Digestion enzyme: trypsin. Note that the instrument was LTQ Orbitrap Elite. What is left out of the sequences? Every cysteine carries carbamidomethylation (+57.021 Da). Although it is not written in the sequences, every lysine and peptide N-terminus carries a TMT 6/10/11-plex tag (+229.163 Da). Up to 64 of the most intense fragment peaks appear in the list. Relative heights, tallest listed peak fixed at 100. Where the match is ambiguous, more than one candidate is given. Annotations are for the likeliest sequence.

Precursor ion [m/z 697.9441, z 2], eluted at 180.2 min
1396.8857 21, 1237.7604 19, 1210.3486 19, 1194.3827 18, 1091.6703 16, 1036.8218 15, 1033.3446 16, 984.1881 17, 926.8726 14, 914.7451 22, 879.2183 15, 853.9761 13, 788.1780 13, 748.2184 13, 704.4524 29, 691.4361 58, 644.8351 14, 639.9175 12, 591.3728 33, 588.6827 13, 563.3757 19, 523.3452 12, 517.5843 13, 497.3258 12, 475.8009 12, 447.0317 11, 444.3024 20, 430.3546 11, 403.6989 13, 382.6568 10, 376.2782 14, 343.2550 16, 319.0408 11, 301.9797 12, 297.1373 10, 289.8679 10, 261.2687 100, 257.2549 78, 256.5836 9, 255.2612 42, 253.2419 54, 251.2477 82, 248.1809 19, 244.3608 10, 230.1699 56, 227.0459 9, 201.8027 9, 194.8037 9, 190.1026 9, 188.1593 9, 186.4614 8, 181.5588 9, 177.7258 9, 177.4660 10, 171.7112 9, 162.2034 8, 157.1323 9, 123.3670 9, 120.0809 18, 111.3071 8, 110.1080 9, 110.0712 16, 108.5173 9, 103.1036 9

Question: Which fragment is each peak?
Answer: 376.2782 y1 +K, 523.3452 y2 +F, 691.4361 y4 +PA, 343.2550 b1 +L, 444.3024 b2 +T, 591.3728 b3 +F, 704.4524 b4 +L, 563.3757 a3, 120.0809 imm. F, 230.1699 cleaved tag

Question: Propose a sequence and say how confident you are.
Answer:
  LTFLPAFK (prob. 0.95)

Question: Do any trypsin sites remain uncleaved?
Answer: Missed cleavages: none.